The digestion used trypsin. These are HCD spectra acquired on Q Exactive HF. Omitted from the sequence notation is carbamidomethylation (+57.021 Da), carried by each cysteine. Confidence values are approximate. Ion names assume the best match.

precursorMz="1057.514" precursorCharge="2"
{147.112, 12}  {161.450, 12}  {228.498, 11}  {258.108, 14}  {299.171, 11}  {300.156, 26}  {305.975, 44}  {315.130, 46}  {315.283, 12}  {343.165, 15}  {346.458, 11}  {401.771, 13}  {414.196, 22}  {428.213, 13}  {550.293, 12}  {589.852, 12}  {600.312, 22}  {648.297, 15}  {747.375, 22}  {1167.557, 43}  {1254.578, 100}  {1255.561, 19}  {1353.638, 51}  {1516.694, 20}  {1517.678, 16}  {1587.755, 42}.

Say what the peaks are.
147.112 y1, 299.171 int. AGVA, 300.156 b3, 428.213 b5, 600.312 y6, 747.375 y7, 1167.557 y11, 1254.578 y12, 1353.638 y13, 1516.694 y14, 1587.755 y15

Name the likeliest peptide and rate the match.
AIDAGVAYVSGESFFANNGPK (prob. 99%)

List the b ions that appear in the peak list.
b3 and b5.